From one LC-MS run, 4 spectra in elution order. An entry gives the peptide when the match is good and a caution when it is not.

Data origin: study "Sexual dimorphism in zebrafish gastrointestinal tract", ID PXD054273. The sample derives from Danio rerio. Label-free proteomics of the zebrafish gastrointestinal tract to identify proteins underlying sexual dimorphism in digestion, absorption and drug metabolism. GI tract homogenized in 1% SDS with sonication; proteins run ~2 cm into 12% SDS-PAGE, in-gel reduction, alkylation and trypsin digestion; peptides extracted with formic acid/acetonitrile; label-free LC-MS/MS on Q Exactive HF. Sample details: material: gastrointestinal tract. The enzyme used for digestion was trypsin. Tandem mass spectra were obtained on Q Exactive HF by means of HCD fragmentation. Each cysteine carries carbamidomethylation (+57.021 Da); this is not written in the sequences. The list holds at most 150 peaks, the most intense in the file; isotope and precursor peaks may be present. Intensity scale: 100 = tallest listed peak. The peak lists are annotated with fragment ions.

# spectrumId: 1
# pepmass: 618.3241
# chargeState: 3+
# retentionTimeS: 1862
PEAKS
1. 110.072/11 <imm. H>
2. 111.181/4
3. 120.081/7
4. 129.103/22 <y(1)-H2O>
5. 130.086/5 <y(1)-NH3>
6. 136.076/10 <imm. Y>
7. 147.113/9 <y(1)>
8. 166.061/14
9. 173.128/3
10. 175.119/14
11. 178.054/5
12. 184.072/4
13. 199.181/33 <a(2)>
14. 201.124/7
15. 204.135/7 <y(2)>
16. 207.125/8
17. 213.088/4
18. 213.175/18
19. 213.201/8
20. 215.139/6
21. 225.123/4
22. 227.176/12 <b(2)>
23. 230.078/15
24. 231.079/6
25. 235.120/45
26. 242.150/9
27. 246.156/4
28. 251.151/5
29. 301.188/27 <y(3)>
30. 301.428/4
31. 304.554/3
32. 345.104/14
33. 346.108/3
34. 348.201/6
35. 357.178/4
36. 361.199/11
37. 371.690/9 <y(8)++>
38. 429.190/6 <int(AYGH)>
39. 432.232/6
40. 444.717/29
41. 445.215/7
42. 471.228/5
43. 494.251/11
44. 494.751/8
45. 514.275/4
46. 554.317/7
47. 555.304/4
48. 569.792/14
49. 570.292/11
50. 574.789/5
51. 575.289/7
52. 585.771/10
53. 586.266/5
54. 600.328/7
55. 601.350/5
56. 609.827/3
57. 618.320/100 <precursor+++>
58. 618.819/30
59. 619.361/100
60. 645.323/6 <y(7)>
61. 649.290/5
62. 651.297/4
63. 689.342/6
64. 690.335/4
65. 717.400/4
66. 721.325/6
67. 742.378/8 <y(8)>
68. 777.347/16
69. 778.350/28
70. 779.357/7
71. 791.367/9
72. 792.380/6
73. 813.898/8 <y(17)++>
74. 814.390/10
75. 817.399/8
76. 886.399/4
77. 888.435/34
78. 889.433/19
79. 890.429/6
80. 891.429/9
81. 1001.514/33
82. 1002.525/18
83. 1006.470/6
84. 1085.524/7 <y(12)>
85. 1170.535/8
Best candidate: LIAYGHITGNAPDSAAPGK (fairly confident)
Elemental formula: C82H129N23O26; Bond coverage: 7 of 18; Protein match: ADP-ribosylation factor guanine nucleotide-exchange factor 2 (brefeldin A-inhibited) (arfgef2, E7FCG1); Residues: 109-127

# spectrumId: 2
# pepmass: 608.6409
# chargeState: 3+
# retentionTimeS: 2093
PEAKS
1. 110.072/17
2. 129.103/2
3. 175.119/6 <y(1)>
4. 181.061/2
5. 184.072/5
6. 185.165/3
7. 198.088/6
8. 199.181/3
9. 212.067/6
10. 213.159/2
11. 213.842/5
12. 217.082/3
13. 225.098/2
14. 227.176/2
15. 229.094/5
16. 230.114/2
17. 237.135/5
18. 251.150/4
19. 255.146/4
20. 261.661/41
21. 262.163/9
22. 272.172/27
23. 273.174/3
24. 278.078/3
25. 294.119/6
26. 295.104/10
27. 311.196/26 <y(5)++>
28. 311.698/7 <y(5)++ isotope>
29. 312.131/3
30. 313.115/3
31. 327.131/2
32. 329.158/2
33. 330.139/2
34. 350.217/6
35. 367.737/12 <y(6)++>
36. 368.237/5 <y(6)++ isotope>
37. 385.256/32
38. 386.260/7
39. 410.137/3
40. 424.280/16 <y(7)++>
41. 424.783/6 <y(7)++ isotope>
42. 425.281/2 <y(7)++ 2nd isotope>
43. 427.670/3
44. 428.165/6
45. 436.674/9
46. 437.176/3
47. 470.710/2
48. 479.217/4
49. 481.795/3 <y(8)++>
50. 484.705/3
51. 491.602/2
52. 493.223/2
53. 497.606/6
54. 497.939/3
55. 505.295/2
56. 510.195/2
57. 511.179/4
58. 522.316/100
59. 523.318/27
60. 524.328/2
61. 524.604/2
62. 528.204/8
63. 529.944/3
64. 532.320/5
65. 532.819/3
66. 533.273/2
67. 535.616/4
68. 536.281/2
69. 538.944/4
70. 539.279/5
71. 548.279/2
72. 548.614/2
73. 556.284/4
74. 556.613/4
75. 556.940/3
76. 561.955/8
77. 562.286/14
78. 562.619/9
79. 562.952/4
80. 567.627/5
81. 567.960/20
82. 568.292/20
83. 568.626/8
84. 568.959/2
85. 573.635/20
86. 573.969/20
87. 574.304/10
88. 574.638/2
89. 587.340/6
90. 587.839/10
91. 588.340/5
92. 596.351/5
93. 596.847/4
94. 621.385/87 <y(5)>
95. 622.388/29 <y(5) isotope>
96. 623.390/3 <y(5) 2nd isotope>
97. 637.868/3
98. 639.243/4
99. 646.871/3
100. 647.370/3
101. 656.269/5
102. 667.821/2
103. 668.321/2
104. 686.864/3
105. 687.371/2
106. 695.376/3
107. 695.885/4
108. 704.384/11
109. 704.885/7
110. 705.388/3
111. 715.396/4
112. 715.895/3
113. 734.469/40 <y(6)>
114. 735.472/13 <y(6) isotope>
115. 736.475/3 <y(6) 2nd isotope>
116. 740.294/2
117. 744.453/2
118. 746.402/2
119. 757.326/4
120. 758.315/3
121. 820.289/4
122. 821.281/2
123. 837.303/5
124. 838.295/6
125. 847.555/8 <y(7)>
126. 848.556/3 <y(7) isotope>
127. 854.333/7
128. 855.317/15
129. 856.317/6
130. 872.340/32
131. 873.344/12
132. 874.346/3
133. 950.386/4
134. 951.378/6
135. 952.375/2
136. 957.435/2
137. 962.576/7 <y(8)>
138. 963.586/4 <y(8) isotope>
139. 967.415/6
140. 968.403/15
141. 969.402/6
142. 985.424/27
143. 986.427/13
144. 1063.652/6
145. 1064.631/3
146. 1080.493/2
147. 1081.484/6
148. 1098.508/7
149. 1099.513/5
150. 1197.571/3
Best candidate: TSWVSDGEDILSFLVR (leaning)

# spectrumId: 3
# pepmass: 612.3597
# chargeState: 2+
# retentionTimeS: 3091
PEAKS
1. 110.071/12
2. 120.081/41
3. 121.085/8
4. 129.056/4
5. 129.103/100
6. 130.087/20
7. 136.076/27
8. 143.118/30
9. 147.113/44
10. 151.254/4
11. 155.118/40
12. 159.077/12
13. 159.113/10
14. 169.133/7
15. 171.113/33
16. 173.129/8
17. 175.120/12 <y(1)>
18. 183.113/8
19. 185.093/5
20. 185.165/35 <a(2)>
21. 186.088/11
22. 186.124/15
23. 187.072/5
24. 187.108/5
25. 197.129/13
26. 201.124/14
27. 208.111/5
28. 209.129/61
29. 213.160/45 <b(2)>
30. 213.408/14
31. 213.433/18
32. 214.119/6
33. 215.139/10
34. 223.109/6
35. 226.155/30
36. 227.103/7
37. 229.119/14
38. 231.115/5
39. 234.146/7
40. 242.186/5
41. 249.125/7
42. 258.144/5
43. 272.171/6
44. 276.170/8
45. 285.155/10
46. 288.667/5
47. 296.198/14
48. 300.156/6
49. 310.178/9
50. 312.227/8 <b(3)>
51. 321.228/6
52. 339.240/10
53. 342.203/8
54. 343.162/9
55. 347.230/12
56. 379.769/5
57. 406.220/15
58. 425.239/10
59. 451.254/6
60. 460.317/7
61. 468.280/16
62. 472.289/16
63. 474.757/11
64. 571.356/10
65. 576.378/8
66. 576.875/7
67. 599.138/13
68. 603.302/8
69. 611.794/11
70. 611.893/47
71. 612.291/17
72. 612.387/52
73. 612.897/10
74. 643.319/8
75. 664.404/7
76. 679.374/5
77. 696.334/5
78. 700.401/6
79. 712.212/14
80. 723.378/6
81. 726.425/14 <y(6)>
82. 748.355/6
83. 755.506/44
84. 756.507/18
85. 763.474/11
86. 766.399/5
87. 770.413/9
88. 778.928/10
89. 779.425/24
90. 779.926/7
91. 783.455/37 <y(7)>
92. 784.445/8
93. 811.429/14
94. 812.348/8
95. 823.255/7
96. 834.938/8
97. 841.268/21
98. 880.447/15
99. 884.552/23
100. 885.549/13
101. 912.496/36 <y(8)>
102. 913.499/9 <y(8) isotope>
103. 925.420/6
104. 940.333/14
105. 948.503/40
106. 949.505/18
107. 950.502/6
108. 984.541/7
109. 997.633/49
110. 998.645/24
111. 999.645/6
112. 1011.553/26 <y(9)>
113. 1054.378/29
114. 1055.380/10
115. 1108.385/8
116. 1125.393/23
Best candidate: VLVEGPLNNLR (leaning)

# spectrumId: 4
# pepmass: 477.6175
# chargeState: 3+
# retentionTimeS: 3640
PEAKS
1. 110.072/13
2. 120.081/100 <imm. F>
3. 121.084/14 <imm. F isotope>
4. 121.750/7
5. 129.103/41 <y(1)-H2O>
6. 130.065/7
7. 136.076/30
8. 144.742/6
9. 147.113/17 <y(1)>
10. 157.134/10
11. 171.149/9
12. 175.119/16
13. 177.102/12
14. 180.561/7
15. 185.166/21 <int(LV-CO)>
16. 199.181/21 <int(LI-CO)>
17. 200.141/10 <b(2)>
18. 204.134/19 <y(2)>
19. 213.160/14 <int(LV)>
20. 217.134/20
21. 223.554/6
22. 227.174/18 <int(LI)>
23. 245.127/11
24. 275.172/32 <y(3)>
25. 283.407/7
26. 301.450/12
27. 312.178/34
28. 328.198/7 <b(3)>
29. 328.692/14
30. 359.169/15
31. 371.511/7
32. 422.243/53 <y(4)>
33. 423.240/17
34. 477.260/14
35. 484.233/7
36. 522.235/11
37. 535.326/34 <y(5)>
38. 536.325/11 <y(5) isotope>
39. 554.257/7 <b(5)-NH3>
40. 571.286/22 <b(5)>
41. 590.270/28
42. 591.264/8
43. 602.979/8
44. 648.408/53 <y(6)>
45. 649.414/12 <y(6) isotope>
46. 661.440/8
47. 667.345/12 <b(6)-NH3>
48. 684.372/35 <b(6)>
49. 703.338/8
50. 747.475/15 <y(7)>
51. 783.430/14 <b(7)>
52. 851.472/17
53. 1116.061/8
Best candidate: AKQDQLVLIFAGK (confident)
Elemental formula: C66H111N17O18; Bond coverage: 10 of 12; Protein match: Ubiquilin-4 (ubqln4, Q4G000); Residues: 60-72